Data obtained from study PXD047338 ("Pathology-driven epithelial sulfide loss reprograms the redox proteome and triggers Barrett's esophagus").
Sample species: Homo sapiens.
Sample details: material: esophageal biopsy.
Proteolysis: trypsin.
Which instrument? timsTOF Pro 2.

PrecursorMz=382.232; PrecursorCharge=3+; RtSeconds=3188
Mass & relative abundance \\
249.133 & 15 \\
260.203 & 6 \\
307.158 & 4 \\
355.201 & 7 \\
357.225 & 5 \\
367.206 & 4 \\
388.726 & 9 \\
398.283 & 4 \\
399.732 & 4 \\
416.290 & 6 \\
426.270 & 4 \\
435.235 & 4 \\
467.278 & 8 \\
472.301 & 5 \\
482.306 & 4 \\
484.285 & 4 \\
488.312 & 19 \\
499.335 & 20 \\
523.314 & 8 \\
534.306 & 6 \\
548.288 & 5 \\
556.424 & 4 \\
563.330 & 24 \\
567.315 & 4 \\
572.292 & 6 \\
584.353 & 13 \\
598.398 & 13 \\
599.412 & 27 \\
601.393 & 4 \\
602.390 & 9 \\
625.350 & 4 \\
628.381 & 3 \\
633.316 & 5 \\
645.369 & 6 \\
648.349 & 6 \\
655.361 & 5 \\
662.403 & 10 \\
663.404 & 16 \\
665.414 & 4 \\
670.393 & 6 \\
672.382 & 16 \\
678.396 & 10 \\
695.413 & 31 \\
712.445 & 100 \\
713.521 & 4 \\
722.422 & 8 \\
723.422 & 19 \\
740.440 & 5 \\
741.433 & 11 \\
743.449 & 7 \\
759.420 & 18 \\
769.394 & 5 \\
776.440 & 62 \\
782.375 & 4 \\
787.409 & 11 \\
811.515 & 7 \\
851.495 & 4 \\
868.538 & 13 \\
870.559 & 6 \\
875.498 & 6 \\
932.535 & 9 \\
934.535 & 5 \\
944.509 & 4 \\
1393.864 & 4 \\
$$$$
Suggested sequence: VLGVNVM(+15.99)LRK (prob. 0.99)
Molecular formula: C50H93N15O13S; Bonds covered: 7 of 9; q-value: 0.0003; Source protein: Cellular retinoic acid-binding protein 2 (CRABP2, P29373); Location: 22-31; Taxon: Homo sapiens; Precursor neutral mass: 1143.674 Da; Residues the ladder does not order: L8-K10
Fragment matches: 416.290 = y3, 563.330 = y4, 662.403 = y5, 776.440 = y6, 388.726 = y6^2, 875.498 = y7, 932.535 = y8, 523.314 = y9^2, 398.283 = y3-H2O, 499.335 = y4-CH4SO, 598.398 = y5-CH4SO, 645.369 = y5-NH3, 712.445 = y6-CH4SO, 759.420 = y6-NH3, 811.515 = y7-CH4SO, 868.538 = y8-CH4SO